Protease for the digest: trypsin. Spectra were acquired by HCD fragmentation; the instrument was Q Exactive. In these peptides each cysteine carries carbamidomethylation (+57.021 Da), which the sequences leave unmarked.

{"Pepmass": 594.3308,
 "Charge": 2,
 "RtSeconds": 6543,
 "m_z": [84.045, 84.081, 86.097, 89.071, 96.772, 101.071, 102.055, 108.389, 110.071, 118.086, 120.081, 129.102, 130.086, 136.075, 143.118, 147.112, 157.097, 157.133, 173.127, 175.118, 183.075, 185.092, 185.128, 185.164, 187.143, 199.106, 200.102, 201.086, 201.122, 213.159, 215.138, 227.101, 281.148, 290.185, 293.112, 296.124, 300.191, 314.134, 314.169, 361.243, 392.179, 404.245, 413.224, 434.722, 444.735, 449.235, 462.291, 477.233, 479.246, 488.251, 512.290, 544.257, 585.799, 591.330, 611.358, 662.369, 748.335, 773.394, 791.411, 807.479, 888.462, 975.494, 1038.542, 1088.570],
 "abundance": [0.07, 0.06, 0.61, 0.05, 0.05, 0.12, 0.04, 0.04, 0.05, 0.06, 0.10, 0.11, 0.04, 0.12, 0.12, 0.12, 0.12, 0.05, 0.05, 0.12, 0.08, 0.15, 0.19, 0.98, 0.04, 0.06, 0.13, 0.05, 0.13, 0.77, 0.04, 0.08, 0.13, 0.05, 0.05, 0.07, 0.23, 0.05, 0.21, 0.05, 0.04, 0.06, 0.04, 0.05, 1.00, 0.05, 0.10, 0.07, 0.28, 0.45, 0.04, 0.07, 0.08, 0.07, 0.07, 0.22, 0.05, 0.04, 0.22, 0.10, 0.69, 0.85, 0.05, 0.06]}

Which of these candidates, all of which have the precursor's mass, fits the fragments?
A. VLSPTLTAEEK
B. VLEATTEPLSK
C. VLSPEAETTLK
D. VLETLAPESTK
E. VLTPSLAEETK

Choose C, VLSPEAETTLK.

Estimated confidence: almost certain, 99%
Marked peaks:
444.74	y8²⁺
185.16	a2
975.49	y9
213.16	b2
888.46	y8
86.10	imm L/I
488.25	y9²⁺
479.25	y9-H2O²⁺
300.19	b3
662.37	y6
791.41	y7
185.09	SP internal
201.12	LS internal
147.11	y1
157.10	SP-CO internal
129.10	y1-H2O
462.29	y4
183.08	EA-H2O internal
227.10	PE internal
296.12	SPE-H2O internal
591.33	y5
84.05	imm E-H2O
1088.57	y10
84.08	imm K-NH3
199.11	PE-CO internal
173.13	LS-CO internal
201.09	EA internal
314.13	SPE internal
361.24	y3
130.09	y1-NH3
215.14	TL internal
102.06	imm E
773.39	y7-H2O
187.14	TL-CO internal